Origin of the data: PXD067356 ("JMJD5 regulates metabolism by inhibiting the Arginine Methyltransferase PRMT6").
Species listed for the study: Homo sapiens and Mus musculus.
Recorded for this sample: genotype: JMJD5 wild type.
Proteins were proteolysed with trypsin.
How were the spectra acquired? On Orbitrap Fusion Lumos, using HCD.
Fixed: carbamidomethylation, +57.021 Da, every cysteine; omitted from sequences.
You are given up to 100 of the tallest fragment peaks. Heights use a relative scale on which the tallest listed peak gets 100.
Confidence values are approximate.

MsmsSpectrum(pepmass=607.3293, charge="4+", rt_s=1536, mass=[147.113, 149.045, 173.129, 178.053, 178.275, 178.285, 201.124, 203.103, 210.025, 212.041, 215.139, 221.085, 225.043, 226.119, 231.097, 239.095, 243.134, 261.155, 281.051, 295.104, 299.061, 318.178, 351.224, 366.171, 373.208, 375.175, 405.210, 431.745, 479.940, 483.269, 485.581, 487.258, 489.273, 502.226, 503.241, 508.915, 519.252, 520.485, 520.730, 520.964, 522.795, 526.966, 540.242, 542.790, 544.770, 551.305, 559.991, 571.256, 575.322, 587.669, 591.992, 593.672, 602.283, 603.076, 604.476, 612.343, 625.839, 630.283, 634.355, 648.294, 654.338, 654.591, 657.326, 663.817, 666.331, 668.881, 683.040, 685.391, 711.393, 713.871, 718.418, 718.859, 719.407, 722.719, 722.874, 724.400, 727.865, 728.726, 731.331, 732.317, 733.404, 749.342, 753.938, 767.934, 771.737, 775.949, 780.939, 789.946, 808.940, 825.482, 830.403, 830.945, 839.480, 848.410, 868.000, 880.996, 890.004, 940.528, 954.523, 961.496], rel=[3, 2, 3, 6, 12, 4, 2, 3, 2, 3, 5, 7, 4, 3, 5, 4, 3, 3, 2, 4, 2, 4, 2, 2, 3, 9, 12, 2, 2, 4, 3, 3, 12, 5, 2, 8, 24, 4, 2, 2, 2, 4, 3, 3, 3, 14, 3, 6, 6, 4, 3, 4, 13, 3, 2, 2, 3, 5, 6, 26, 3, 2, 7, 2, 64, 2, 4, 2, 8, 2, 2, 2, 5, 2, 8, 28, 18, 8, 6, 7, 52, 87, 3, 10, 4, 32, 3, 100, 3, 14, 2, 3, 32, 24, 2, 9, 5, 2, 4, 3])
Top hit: LEHLRPHRVEPTLVTENSGNK
Match confidence: 99%
PTMs: none
Elemental formula: C104H172N34O33
Error: +2.3 ppm
Intensity explained: 60%
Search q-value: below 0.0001
From protein: Little elongation complex subunit 1 (ICE1, Q9Y2F5)
Residues: 875-895
Organism: Homo sapiens
Neutral mass: 2425.288 Da
Residues whose order the peaks leave open: L4-E10, P11-T12
Marked peaks:
- 147.11: y(1)
- 173.13: internal-VT-CO
- 201.12: internal-VT
- 203.10: internal-TE-CO
- 215.14: a(2)
- 231.10: internal-TE
- 243.13: b(2)
- 261.16: y(2)
- 318.18: y(3)
- 366.17: y(7)-H2O++
- 375.18: y(7)++
- 405.21: y(4)
- 489.27: b(12)+++
- 502.23: y(5)-NH3
- 519.25: y(5)
- 526.97: b(13)+++
- 559.99: b(14)+++
- 593.67: b(15)+++
- 603.08: p-NH3++++
- 625.84: b(10)-NH3++
- 630.28: y(6)-H2O
- 634.36: b(10)++
- 648.29: y(6)
- 683.04: y(18)+++
- 722.72: b(19)+++
- 724.40: b(12)-H2O++
- 728.73: y(19)+++
- 731.33: y(7)-H2O
- 732.32: y(7)-NH3
- 733.40: b(12)++
- 749.34: y(7)
- 771.74: y(20)+++
- 780.94: b(13)-H2O++
- 789.95: b(13)++
- 830.40: y(8)-H2O
- 839.48: b(14)++
- 848.41: y(8)
- 881.00: b(15)-H2O++
- 890.00: b(15)++
- 954.52: b(16)++
- 961.50: y(9)